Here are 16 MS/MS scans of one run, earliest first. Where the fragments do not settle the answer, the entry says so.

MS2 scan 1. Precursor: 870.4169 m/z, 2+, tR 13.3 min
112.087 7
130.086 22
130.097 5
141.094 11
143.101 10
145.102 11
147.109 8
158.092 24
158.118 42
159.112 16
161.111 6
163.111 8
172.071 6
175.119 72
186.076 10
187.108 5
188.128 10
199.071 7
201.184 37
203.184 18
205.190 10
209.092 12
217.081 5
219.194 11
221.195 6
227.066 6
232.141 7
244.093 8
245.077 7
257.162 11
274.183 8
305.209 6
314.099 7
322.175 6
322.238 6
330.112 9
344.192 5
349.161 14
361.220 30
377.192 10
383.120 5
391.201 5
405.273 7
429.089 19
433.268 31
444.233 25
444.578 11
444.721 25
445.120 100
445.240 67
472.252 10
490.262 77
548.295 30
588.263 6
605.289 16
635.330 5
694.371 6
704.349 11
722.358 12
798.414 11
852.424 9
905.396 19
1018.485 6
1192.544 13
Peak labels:
175.119	y1 +R
361.220	y3 +SV
490.262	y4 +E
605.289	y5 +D
905.396	y8 +GNE
1018.485	y9 +I
1192.544	y11 +SS
433.268	b1 +[iTRAQ8plex]-Q
548.295	b2 +D
635.330	b3 +S
722.358	b4 +S
158.092	y1-NH3
257.162	y2-NH3
344.192	y3-NH3
472.252	y4-H2O
588.263	y5-NH3
704.349	b4-H2O
405.273	a1
694.371	a4
112.087	R-NH3 immonium
305.209	intact tag
First choice: [iTRAQ8plex]-QDSSIGNEDESVR (99%)
Mass error: -4.8 ppm
Backbone bonds with an ion: 9 of 12
Protein: Gem-associated protein 5 (Gemin5, D3ZGD0)
Stretches of unproven order: G6-E8, S11-V12

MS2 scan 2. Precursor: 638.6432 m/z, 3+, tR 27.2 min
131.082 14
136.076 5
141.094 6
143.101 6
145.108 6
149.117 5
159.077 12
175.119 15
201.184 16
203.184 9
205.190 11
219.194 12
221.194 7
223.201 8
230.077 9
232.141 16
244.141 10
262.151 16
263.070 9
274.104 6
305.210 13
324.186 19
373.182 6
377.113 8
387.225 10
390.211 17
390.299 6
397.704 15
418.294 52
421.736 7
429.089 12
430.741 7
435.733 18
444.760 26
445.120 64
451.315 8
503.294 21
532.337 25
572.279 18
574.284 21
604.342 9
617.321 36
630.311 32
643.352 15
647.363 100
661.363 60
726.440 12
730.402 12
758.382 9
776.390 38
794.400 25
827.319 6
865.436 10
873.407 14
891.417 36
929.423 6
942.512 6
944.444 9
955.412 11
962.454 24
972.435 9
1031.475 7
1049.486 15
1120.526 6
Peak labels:
175.119	y1 +R
262.151	y2 +S
390.211	y3 +Q
503.294	y4 +L
604.342	y5 +T
661.363	y6 +G
776.390	y7 +D
891.417	y8 +D
962.454	y9 +A
1049.486	y10 +S
1120.526	y11 +A
418.294	b1 +[iTRAQ8plex]-L
532.337	b2 +N
647.363	b3 +D
794.400	b4 +M[Oxidation]
865.436	b5 +A
244.141	y2-H2O
373.182	y3-NH3
643.352	y6-H2O
758.382	y7-H2O
873.407	y8-H2O
944.444	y9-H2O
1031.475	y10-H2O
730.402	b4-CH4SO
390.299	a1
131.082	AS-CO internal
159.077	AS internal
230.077	ND internal
263.070	DM[Oxidation] internal
274.104	SAD internal
377.113	NDM[Oxidation] internal
305.210	intact tag
First choice: [iTRAQ8plex]-LNDM[Oxidation]ASADDGTLQSR (99%)
Mass error: -1.3 ppm
Backbone bonds with an ion: 14 of 14
Stretches of unproven order: none

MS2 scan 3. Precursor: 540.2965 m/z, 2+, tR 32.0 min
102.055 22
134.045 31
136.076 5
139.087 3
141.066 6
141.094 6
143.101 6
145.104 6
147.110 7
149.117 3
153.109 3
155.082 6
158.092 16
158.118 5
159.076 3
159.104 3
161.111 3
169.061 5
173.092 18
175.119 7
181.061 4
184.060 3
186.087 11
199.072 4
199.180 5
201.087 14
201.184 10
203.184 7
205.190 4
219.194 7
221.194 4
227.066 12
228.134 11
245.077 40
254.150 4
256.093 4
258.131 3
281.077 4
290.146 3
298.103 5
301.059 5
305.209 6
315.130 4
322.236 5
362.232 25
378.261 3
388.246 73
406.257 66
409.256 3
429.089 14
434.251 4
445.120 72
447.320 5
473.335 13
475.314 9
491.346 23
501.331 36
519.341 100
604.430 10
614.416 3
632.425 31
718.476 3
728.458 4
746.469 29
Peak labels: none
First choice: unknown

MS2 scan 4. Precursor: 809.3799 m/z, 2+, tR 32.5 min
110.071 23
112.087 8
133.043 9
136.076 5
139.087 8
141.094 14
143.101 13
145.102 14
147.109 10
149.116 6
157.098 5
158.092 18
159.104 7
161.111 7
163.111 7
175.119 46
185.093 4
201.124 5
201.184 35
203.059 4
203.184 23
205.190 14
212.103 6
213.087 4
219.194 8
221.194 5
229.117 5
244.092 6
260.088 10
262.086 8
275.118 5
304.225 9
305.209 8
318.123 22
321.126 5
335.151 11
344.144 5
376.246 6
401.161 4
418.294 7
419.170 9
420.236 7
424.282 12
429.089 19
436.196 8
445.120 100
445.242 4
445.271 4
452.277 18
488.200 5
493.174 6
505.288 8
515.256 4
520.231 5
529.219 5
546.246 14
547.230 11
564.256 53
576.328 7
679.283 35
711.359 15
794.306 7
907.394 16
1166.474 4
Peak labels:
175.119	y1 +R
335.151	y2 +C[Carbamidomethyl]
436.196	y3 +T
564.256	y4 +Q
679.283	y5 +D
794.306	y6 +D
907.394	y7 +L
1166.474	y10 +SGD
452.277	b1 +[iTRAQ8plex]-F
711.359	b4 +SGD
158.092	y1-NH3
318.123	y2-NH3
419.170	y3-NH3
546.246	y4-H2O
547.230	y4-NH3
424.282	a1
260.088	SGD internal
344.144	DLD internal
401.161	GDLD internal
112.087	R-NH3 immonium
133.043	C(cam) immonium
305.209	intact tag
First choice: [iTRAQ8plex]-FSGDLDDQTC[Carbamidomethyl]R (99%)
Mass error: +2.8 ppm
Backbone bonds with an ion: 8 of 10
Stretches of unproven order: S2-D4

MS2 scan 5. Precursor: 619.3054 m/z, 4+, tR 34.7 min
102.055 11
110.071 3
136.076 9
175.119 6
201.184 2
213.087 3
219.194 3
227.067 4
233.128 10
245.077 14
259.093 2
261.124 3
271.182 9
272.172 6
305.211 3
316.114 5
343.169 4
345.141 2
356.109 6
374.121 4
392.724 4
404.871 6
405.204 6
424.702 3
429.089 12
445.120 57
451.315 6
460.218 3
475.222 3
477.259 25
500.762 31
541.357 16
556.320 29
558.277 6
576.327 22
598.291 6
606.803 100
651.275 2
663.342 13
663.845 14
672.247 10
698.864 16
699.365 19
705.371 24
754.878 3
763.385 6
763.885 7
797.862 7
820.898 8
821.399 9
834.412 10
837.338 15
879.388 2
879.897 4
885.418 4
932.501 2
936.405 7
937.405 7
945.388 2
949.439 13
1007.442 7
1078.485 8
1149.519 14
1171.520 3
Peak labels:
175.119	y1 +R
272.172	y2 +P
541.357	y4 +IR
271.182	y4++
392.724	y6++ +QD
500.762	y8++ +SE
558.277	y9++ +D
606.803	y10++ +P
404.871	y10+++
663.342	y11++ +I
698.864	y12++ +A
763.385	y13++ +E
820.898	y14++ +D
885.418	y15++ +E
477.259	b2 +[iTRAQ8plex]-GD
576.327	b3 +V
705.371	b4 +E
834.412	b5 +E
949.439	b6 +D
1078.485	b7 +E
1149.519	b8 +A
598.291	y10-NH3++
213.087	PD internal
227.067	ED-H2O internal
245.077	ED internal
259.093	EE internal
316.114	DEA internal
345.141	SEQ internal
356.109	EED-H2O internal
374.121	EED internal
672.247	PDSEQD internal
102.055	E immonium
305.211	intact tag
405.204	y10+++ isotope
663.845	y11++ isotope
699.365	y12++ isotope
763.885	y13++ isotope
821.399	y14++ isotope
First choice: [iTRAQ8plex]-GDVEEDEAIPDSEQDIRPR (99%)
Mass error: +2.0 ppm
Backbone bonds with an ion: 14 of 18
Protein: Transportin-1 (Tnpo1, F1LQP9)
Stretches of unproven order: G1-D2, S12-E13, Q14-D15, I16-R17

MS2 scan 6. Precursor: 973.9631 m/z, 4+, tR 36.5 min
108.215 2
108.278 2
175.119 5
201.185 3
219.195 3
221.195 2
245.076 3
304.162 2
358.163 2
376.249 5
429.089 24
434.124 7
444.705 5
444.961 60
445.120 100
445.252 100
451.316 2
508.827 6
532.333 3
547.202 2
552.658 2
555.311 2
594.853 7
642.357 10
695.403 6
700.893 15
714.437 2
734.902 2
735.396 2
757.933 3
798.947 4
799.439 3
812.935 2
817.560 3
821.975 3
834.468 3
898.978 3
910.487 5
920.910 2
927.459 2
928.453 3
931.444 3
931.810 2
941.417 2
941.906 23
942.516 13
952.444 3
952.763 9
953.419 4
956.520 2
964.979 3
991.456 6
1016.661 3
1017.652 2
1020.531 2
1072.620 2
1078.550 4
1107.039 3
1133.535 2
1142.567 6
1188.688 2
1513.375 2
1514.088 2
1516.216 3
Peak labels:
175.119	y1 +R
304.162	y2 +E
642.357	y5 +PQL
991.456	y8 +SM[Oxidation]D
376.249	b1 +[iTRAQ8plex]-A
532.333	b3 +GV
695.403	b4 +Y
798.947	b9++
834.468	b10++ +A
898.978	b11++ +E
1020.531	b13++ +NE
927.459	y8-CH4SO
799.439	b9++ isotope
First choice: [iTRAQ8plex]-AGVYPEK[iTRAQ8plex]DQAENEDGAQENTFSM[Oxidation]DPQLER (90%)
Mass error: -2.2 ppm
Backbone bonds with an ion: 11 of 28
Protein: Dynamin-2 (Dnm2, P39052)
Stretches of unproven order: G2-V3, P5-Q9, N12-E13, D14-F21, S22-D24, P25-L27

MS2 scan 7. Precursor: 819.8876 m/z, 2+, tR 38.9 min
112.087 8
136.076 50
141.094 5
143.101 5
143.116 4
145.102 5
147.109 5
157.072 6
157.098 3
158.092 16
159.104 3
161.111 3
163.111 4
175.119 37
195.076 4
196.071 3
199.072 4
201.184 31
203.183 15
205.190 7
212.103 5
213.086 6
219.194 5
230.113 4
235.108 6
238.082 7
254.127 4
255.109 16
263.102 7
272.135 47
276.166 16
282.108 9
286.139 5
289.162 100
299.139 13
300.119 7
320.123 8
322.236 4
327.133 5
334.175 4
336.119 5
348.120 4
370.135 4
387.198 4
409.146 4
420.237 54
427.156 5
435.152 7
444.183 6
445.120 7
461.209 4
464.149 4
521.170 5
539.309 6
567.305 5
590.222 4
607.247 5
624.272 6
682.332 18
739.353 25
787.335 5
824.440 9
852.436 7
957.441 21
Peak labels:
175.119	y1 +R
289.162	y2 +N
461.209	y4 +GD
624.272	y5 +Y
787.335	y6 +Y
957.441	y8 +GI
420.237	b1 +[iTRAQ8plex]-D
567.305	b2 +F
682.332	b3 +D
739.353	b4 +G
852.436	b5 +I
158.092	y1-NH3
272.135	y2-NH3
444.183	y4-NH3
607.247	y5-NH3
539.309	a2
824.440	a5
235.108	FD-CO internal
263.102	FD internal
286.139	DGI internal
299.139	YY-CO internal
320.123	FDG internal
327.133	YY internal
334.175	GIY internal
336.119	YGD internal
112.087	R-NH3 immonium
136.076	Y immonium
First choice: [iTRAQ8plex]-DFDGIYYGDNR (99%)
Mass error: -1.3 ppm
Backbone bonds with an ion: 9 of 10
Stretches of unproven order: G8-D9

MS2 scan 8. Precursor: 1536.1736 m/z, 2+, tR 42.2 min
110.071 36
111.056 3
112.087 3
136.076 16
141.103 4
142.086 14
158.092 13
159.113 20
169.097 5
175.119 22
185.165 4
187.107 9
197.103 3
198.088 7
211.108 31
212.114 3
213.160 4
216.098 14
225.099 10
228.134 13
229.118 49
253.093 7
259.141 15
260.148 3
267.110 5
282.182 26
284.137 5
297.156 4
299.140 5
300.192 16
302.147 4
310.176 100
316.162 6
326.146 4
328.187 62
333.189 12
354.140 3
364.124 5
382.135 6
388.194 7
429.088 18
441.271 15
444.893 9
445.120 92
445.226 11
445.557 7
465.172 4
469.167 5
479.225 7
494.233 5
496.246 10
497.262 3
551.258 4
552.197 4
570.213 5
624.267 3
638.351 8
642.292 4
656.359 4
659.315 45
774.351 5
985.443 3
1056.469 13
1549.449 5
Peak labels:
175.119	y1 +R
333.189	y3 +GT
496.246	y4 +Y
659.315	y5 +Y
774.351	y6 +D
142.086	b1 +[Acetyl]-V
229.118	b2 +S
328.187	b3 +V
441.271	b4 +I
656.359	b6 +NT
158.092	y1-NH3
259.141	y2-NH3
316.162	y3-NH3
479.225	y4-NH3
642.292	y5-NH3
985.443	y8-CH4SO
1056.469	y9-CH4SO
211.108	b2-H2O
310.176	b3-H2O
638.351	b6-H2O
300.192	a3
159.113	SV-CO internal
169.097	SV-H2O internal
185.165	VI-CO internal
187.107	SV internal
197.103	SH-CO internal
198.088	NT-H2O internal
213.160	VI internal
216.098	NT internal
225.099	SH internal
228.134	IN internal
253.093	HD internal
267.110	HE internal
326.146	TSH internal
354.140	SHE internal
364.124	HED-H2O internal
382.135	HED internal
469.167	SHED internal
110.071	H immonium
112.087	R-NH3 immonium
136.076	Y immonium
212.114	b2-H2O isotope
260.148	y2-NH3 isotope
First choice: [Acetyl]-VSVINTVDTSHEDM[Oxidation]IHDAQM[Oxidation]DYYGTR (90%)
Mass error: +1.4 ppm
Backbone bonds with an ion: 10 of 25
Stretches of unproven order: N5-T6, V7-M20, G24-T25

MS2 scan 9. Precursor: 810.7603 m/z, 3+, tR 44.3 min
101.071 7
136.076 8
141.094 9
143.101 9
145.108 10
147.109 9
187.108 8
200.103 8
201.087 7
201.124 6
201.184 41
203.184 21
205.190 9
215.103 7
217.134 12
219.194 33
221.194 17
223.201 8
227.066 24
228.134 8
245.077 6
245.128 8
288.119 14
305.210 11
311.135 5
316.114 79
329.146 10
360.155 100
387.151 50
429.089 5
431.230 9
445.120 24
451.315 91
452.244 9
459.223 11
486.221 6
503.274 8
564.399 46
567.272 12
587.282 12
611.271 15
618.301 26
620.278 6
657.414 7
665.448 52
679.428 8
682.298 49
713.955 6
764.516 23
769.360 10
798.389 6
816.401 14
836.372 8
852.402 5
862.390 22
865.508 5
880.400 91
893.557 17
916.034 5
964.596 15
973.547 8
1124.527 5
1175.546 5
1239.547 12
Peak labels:
451.315	y1 +K[iTRAQ8plex]
564.399	y2 +L
665.448	y3 +T
764.516	y4 +V
893.557	y5 +E
964.596	y6 +A
452.244	b1 +[iTRAQ8plex]-M[Oxidation]
567.272	b2 +D
682.298	b3 +D
880.400	b5 +PT
1124.527	b7 +PF
1239.547	b8 +D
503.274	b2-CH4SO
618.301	b3-CH4SO
816.401	b5-CH4SO
862.390	b5-H2O
1175.546	b8-CH4SO
852.402	a5
311.135	QAE-H2O internal
329.146	QAE internal
360.155	PFD internal
459.223	PFDV internal
587.282	PFDVQ internal
101.071	Q immonium
305.210	intact tag
First choice: [iTRAQ8plex]-M[Oxidation]DDPTPFDVQAEVTLK[iTRAQ8plex] (99%)
Mass error: -0.8 ppm
Backbone bonds with an ion: 12 of 15
Protein: Carbonyl reductase [NADPH] 3 (Cbr3, B2GV72)
Stretches of unproven order: P4-T5, P6-F7, V9-Q10

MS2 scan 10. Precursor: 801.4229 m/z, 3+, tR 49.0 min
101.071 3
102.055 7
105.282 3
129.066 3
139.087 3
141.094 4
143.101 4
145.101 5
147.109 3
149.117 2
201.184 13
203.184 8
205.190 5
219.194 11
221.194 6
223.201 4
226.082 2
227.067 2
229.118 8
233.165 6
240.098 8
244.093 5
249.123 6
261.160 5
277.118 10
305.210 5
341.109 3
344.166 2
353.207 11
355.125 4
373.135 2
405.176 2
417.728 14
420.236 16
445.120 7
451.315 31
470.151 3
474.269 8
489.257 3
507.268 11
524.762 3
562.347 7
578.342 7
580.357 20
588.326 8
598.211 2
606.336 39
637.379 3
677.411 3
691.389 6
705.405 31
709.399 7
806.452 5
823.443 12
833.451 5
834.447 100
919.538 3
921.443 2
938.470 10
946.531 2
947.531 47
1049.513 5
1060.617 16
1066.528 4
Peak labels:
451.315	y1 +K[iTRAQ8plex]
580.357	y2 +E
709.399	y3 +E
823.443	y4 +N
938.470	y5 +D
1066.528	y6 +Q
420.236	b1 +[iTRAQ8plex]-D
507.268	b2 +S
606.336	b3 +V
705.405	b4 +V
834.447	b5 +E
947.531	b6 +I
1060.617	b7 +L
562.347	y2-H2O
691.389	y3-H2O
921.443	y5-NH3
524.762	y6-H2O++
489.257	b2-H2O
588.326	b3-H2O
578.342	a3
677.411	a4
806.452	a5
919.538	a6
229.118	VE internal
233.165	LF-CO internal
244.093	QD internal
249.123	FE-CO internal
261.160	LF internal
277.118	FE internal
355.125	EQD-H2O internal
373.135	EQD internal
405.176	FEQ internal
101.071	Q immonium
102.055	E immonium
305.210	intact tag
First choice: [iTRAQ8plex]-DSVVEILFEQDNEEK[iTRAQ8plex] (99%)
Mass error: -0.2 ppm
Backbone bonds with an ion: 13 of 14
Protein: Actin related protein 10 (Actr10, A0A8I6A8R4)
Stretches of unproven order: F8-E9

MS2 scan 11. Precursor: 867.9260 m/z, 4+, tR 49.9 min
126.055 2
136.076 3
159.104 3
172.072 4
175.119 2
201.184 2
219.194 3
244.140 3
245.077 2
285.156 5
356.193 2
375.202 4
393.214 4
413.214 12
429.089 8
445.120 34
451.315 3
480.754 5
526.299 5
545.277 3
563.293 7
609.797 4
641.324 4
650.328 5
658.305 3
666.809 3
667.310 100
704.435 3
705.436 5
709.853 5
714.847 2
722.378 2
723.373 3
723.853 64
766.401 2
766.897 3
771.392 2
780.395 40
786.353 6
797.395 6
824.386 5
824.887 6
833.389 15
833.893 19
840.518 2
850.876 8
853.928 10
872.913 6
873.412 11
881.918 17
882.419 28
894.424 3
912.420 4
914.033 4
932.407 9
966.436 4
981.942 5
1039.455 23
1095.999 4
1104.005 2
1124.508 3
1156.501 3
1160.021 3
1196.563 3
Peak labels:
175.119	y1 +R
563.293	y5
650.328	y6 +S
797.395	y7 +F
912.420	y8 +D
833.389	y15++
881.918	y16++ +P
480.754	b6++
545.277	b7++ +E
609.797	b8++ +E
667.310	b9++ +D
723.853	b10++ +I
780.395	b11++ +L
853.928	b12++ +F
244.140	y2-H2O
824.386	y15-H2O++
872.913	y16-H2O++
873.412	y16-NH3++
658.305	b9-H2O++
714.847	b10-H2O++
771.392	b11-H2O++
245.077	DE internal
393.214	PPPT internal
824.887	y15-H2O++ isotope
833.893	y15++ isotope
882.419	y16++ isotope
First choice: [iTRAQ8plex]-RTPADDEEDILFPPPTLTDEDFSPFGSR (99%)
Mass error: +2.1 ppm
Backbone bonds with an ion: 13 of 27
Stretches of unproven order: R1-D6, P14-E20, P24-S27

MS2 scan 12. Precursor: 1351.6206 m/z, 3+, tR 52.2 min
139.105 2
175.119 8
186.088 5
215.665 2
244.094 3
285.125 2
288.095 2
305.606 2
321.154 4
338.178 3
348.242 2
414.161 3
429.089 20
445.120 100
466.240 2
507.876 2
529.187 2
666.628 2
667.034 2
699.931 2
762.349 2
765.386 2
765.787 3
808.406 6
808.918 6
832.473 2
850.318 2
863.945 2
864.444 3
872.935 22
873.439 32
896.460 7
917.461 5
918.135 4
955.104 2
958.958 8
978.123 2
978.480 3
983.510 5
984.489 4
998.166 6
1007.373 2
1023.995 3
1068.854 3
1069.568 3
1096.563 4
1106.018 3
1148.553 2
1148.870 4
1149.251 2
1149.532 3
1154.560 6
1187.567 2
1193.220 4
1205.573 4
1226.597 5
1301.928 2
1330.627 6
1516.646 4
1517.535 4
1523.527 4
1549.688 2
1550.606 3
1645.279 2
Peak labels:
175.119	y1 +R
338.178	y2 +Y
466.240	y3 +Q
896.460	y7
1096.563	y9 +LS
808.406	y13++
872.935	y14++ +E
958.958	y16++ +GD
414.161	b4
529.187	b5 +D
321.154	y2-NH3
808.918	y13++ isotope
873.439	y14++ isotope
First choice: [Acetyl]-GANEDQEM[Oxidation]ELEALRSIYEGDESFRELSPVSFQYR (90%)
Mass error: +0.4 ppm
Backbone bonds with an ion: 10 of 33
Protein: RWD domain-containing protein 4 (Rwdd4, Q569B7)
Stretches of unproven order: G1-E4, Q6-E18, G19-D20, S22-E25, L26-S27, P28-F31

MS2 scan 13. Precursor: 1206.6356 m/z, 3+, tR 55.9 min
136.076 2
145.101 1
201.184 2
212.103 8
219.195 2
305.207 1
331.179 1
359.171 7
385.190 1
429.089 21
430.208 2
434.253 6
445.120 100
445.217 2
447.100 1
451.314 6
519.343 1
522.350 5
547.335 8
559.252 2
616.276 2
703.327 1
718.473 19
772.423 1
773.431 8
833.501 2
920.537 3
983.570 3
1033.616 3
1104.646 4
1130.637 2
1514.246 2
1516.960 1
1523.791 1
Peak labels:
451.314	y1 +K[iTRAQ8plex]
522.350	y2 +A
718.473	y4 +PV
833.501	y5 +D
920.537	y6 +S
1033.616	y7 +L
1104.646	y8 +A
434.253	b1 +[iTRAQ8plex]-E
547.335	b2 +L
773.431	b4 +PE
983.570	b6 +PL
1130.637	b7 +F
519.343	a2
359.171	PNF internal
430.208	PNFA internal
559.252	PNFAE internal
616.276	PNFAEG internal
703.327	PLFTDE internal
136.076	Y immonium
305.207	intact tag
First choice: [iTRAQ8plex]-ELPEPLFTDEFYPNFAEGIALSDPVAK[iTRAQ8plex] (90%)
Mass error: +1.3 ppm
Backbone bonds with an ion: 12 of 26
Protein: Breakpoint cluster region protein (Bcr, F1LXF1)
Stretches of unproven order: P3-E4, P5-L6, T8-I19, P24-V25

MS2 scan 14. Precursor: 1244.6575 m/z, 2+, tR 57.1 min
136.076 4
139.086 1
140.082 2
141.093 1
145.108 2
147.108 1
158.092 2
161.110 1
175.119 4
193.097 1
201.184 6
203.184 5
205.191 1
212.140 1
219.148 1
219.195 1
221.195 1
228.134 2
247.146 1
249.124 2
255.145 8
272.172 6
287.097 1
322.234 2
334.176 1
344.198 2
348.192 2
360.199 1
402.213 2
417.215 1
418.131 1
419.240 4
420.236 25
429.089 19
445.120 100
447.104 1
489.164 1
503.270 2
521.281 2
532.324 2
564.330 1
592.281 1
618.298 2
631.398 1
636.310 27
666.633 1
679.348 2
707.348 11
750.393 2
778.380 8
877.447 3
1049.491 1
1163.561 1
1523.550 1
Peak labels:
175.119	y1 +R
272.172	y2 +P
419.240	y3 +F
532.324	y4 +L
631.398	y5 +V
420.236	b1 +[iTRAQ8plex]-D
521.281	b2 +T
636.310	b3 +D
707.348	b4 +A
778.380	b5 +A
877.447	b6 +V
1049.491	b8 +GD
1163.561	b9 +N
158.092	y1-NH3
255.145	y2-NH3
402.213	y3-NH3
503.270	b2-H2O
618.298	b3-H2O
679.348	a4
750.393	a5
228.134	AVG internal
287.097	GDN internal
334.176	IGY internal
348.192	TFV internal
136.076	Y immonium
First choice: [iTRAQ8plex]-DTDAAVGDNIGYITFVLFPR (99%)
Mass error: +2.1 ppm
Backbone bonds with an ion: 13 of 19
Protein: Actin-related protein 2/3 complex subunit 2 (Arpc2, P85970)
Stretches of unproven order: G7-D8, I10-F15

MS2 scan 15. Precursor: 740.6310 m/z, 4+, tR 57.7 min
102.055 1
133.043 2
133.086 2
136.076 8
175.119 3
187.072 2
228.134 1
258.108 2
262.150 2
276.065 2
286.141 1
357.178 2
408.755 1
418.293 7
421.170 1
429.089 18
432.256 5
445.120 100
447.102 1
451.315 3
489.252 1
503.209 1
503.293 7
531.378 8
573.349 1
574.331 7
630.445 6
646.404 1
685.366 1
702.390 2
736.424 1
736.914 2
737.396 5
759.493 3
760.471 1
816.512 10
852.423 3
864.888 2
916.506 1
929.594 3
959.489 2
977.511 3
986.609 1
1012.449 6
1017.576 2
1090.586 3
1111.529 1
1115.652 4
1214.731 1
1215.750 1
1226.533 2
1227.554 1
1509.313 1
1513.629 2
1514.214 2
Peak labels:
175.119	y1 +R
262.150	y2 +S
432.256	y4 +GL
503.293	y5 +A
574.331	y6 +A
737.396	y7 +Y
852.423	y8 +D
1012.449	y9 +C[Carbamidomethyl]
1111.529	y10 +V
1226.533	y11 +D
418.293	b1 +[iTRAQ8plex]-I
531.378	b2 +L
630.445	b3 +V
759.493	b4 +E
816.512	b5 +G
929.594	b6 +I
986.609	b7 +G
1115.652	b8 +E
1214.731	b9 +V
864.888	y15-NH3++
228.134	GIG internal
286.141	VEG internal
357.178	EVQ internal
421.170	QEY internal
102.055	E immonium
133.043	C(cam) immonium
136.076	Y immonium
1215.750	b9 isotope
1227.554	y11 isotope
First choice: [iTRAQ8plex]-ILVEGIGEVQEYVDVC[Carbamidomethyl]DYAAGLSR (99%)
Mass error: -0.1 ppm
Backbone bonds with an ion: 19 of 23
Protein: Alpha-aminoadipic semialdehyde dehydrogenase (Aldh7a1, Q64057)
Stretches of unproven order: Q10-V13, G21-L22

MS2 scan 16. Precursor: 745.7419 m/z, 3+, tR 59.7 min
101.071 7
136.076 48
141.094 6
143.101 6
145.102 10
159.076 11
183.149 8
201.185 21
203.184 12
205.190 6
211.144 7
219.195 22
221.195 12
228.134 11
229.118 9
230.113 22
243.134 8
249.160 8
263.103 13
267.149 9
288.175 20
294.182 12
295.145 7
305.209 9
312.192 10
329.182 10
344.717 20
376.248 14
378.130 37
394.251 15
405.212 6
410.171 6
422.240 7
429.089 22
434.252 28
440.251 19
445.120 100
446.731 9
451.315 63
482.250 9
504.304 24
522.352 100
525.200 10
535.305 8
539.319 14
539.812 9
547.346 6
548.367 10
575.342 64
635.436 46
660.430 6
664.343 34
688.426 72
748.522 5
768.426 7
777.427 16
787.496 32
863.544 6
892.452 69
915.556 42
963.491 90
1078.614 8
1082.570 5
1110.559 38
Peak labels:
376.248	b1 +[iTRAQ8plex]-A
504.304	b2 +Q
575.342	b3 +A
688.426	b4 +L
787.496	b5 +V
915.556	b6 +Q
1078.614	b7 +Y
159.076	y2-H2O
230.113	y3-H2O
329.182	y4-H2O
768.426	y8-H2O
547.346	a3
660.430	a4
294.182	PLT-H2O internal
312.192	PLT internal
405.212	QYL internal
440.251	PLTQ internal
539.319	PLTQV internal
101.071	Q immonium
136.076	Y immonium
305.209	intact tag
First choice: [iTRAQ8plex]-AQALVQYLEEPLTQVAAS (90%)
Mass error: -2.8 ppm
Backbone bonds with an ion: 7 of 17
Protein: Late endosomal/lysosomal adaptor, MAPK and MTOR activator 2 (Lamtor2, A0A1B0GWT7)
Stretches of unproven order: L8-S18
Likely co-fragmented peptide: [iTRAQ8plex]-ETELDAFFDDLLAK[iTRAQ8plex], 3+, precursor 745.74. Ions: y1 451.315, y2 522.352, b2 535.305, y3 635.436, b3 664.343, y4 748.522, b4 777.427, y5 863.544, b5 892.452, b6 963.491, b7 1110.559

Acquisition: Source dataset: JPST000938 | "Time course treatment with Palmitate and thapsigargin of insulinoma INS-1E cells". Species sampled: Rattus rattus. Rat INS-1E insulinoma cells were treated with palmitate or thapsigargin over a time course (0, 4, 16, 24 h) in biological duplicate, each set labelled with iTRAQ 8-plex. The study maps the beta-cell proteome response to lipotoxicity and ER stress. Sample conditions: material: INS-1E insulinoma cells; strain: INS-1E. The proteins had been digested by trypsin. Precursors were fragmented using HCD; instrument: LTQ Orbitrap Velos.